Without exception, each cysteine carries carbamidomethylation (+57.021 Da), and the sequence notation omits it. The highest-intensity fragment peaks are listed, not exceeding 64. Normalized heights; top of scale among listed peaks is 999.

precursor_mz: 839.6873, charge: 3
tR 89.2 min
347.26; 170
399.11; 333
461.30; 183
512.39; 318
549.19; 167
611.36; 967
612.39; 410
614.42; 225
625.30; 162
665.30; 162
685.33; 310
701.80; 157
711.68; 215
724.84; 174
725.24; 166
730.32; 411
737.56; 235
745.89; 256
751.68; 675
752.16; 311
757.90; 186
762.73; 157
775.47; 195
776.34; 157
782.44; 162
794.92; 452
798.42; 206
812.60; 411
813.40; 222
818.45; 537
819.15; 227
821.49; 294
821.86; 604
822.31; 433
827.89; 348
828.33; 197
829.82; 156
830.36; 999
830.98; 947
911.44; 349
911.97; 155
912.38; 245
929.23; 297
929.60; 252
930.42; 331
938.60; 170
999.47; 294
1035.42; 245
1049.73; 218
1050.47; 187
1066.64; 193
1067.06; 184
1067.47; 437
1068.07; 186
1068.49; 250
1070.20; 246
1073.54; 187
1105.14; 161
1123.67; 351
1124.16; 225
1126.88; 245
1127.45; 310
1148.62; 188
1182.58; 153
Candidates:
- YTGPEM(+15.99)YAPSM(+15.99)EEMNELIHDK | moderate
- YTGPEM(+15.99)YAPSMEEM(+15.99)NELIHDK | very low
Measured neutral mass: 2516.040 Da
Peak identities (top candidate): 399.11: y3, 512.39: y4, 625.30: y5, 999.47: y8, 794.92: y13^2, 830.36: y14^2, 911.97: y15^2, 1127.45: y19^2, 751.68: y19^3, 929.23: b8

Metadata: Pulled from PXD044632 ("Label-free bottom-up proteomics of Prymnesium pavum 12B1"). Organism: Prymnesium parvum. Conditions of this sample: strain: 12B1; material: lyophilized cell pellet; extract: tryptic peptides (urea/SDS lysate). Proteolysis was carried out with trypsin. Instrument: Orbitrap Fusion (fragmentation by CID). Fragment m/z values are accurate only to about 0.5.